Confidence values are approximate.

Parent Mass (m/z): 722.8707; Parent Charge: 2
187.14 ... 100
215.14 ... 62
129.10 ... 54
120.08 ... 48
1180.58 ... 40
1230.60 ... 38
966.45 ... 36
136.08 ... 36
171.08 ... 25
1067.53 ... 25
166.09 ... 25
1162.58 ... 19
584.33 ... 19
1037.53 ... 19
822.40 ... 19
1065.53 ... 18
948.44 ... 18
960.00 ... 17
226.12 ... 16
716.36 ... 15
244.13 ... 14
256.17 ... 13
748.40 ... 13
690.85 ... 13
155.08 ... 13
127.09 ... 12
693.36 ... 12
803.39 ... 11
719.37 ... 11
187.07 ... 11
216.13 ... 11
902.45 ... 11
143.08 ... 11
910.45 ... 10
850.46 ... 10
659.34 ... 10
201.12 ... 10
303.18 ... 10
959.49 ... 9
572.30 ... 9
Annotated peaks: 166.09 = y1; 1067.53 = y11; 1230.60 = y12; 215.14 = b2; 850.46 = b8; 1180.58 = b12; 719.37 = b7-H2O; 1162.58 = b12-H2O; 187.14 = a2; 187.07 = int. GE; 216.13 = int. SK; 226.12 = int. SGV-H2O; 244.13 = int. SGV; 120.08 = Imm-F; 136.08 = Imm-Y
Proposed peptides:
#1 TLYSSKGLGESGVF (0.90)
Precursor mass error: +1.6 ppm
Explained intensity: 53%
Backbone bonds with an ion: 5 of 13
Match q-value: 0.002
Source protein: Aldehyde oxidase (AOX1, Q06278)
Species: Homo sapiens
Precursor neutral mass: 1443.727 Da
Order taken from the database: T1-L2, S4-L8, G9-G12

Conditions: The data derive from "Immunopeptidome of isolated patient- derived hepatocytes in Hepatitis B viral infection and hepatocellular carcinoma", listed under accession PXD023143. Organism(s): Homo sapiens. Conditions of this sample: extract: HLA-I bound peptides (immunoprecipitation). Digestion enzyme: none used. The peptide ions were fragmented by HCD; the mass spectrometer was Orbitrap Fusion Lumos.